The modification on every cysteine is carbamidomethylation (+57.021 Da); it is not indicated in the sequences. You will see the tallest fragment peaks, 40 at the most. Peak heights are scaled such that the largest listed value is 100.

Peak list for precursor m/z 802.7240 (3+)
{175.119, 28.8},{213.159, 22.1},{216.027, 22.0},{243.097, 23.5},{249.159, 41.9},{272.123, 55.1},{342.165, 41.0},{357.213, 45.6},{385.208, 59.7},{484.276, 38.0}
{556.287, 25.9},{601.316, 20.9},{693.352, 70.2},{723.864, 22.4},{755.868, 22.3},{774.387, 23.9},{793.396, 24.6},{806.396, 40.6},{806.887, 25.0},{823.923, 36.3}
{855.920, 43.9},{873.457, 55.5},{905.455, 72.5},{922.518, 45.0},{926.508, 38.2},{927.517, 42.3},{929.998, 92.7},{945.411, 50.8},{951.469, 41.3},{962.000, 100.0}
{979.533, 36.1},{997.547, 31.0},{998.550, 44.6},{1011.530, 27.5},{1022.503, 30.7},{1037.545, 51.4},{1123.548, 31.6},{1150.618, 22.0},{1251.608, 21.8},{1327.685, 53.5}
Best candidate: HLM[Oxidation]ALTM[Oxidation]DPLQTASVQWFER - fairly confident
Share of listed intensity explained: 13%
Protein: Adenylosuccinate lyase (Adsl, P54822)
Protein positions: 310-329
Measured neutral mass: 2405.150 Da
Stretches of unproven order: H1-D8, P9-L10, S14-E19
Explained peaks:
- y1, 175.12
- b8, 945.41
- y7, 951.47
- y8, 1022.50
- y9, 1123.55
- y10, 1251.61

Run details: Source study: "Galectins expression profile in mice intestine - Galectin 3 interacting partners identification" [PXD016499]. The sample is from Mus musculus. Cleaved with trypsin. How were the ions fragmented? By HCD.